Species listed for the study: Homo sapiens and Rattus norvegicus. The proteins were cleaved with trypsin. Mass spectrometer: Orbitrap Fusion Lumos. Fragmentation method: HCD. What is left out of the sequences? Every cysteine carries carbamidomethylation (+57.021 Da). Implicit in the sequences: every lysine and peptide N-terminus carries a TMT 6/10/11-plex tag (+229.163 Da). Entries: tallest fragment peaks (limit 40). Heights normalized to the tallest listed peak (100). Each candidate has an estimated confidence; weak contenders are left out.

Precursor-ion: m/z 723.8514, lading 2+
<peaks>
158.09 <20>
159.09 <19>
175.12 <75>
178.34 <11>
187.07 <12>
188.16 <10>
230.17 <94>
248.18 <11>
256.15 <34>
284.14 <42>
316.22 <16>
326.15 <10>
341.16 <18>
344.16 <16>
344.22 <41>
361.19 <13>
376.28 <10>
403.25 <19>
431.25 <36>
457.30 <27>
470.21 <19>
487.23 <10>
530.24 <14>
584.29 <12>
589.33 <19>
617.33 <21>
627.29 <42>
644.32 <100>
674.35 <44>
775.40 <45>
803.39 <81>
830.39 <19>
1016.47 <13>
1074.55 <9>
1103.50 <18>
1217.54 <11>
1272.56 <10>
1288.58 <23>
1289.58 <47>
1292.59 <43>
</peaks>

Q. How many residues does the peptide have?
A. It has 10 residues.

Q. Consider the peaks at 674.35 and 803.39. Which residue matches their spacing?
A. Here the gap is 129.04, a match for glutamate (E) with its residue mass of 129.04.

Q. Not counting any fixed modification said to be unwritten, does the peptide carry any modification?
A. None to report.

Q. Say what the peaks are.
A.
644.32 → y5
230.17 → whole tag
803.39 → b5
175.12 → y1
775.40 → a5
674.35 → b4
627.29 → y5-NH3
284.14 → internal PW
344.22 → b1
431.25 → b2
256.15 → internal PW-CO
617.33 → b3
158.09 → y1-NH3
159.09 → imm(W)
830.39 → y7
403.25 → a2
470.21 → internal WGEP
589.33 → a3
341.16 → internal PWG
1103.50 → y9
344.16 → y3-NH3
316.22 → a1
530.24 → y4-NH3
1016.47 → y8
361.19 → y3
187.07 → internal GE

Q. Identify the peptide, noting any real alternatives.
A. NSWGEPWGER
Match probability: 99%
Could also be: nothing close

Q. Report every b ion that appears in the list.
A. b1, b2, b3, b4 and b5.